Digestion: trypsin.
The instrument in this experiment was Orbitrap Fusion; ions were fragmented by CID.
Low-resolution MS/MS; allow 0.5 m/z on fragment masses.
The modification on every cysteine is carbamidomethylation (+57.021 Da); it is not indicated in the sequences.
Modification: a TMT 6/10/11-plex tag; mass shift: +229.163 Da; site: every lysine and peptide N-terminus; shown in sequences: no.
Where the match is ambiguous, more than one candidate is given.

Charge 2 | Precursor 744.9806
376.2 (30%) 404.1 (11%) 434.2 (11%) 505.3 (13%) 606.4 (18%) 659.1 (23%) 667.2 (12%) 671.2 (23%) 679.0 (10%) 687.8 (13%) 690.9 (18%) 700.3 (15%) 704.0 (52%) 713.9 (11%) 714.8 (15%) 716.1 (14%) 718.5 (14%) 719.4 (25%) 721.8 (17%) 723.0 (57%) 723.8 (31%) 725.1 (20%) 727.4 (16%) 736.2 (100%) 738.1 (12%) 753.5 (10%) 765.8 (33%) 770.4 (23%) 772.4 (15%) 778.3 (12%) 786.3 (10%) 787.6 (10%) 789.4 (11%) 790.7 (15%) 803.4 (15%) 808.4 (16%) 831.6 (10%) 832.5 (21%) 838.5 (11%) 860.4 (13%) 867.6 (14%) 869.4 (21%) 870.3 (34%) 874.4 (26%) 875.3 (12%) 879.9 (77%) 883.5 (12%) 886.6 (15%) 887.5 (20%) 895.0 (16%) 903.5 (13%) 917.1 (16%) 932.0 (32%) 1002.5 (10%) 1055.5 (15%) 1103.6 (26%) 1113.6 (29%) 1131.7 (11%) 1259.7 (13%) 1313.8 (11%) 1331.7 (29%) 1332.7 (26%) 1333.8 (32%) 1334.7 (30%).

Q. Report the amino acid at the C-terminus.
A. Lysine, symbol K.

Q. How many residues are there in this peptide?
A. The peptide is 9 residues long.

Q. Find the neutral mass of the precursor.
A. 1487.947 Da, which is the difference m/z − 1.00728 multiplied by 2.

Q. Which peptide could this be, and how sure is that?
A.
1. RTVALLTEK | firm, 99%

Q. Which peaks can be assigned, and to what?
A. 376.2 is y1 +K | 505.3 is y2 +E | 606.4 is y3 +T | 719.4 is y4 +L | 832.5 is y5 +L | 903.5 is y6 +A | 1002.5 is y7 +V | 1103.6 is y8 +T | 770.4 is b5 | 883.5 is b6 +L | 1113.6 is b8 +TE | 753.5 is b5-NH3 | 736.2 is prec-H2O^2+

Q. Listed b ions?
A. b5, b6 and b8.

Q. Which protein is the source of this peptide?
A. Mitochondrial inner membrane m-AAA protease component AFG3L2 (AFG3L2, Q9Y4W6), residues 711 to 719.

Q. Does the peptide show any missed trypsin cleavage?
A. Total missed: 1 (after R1).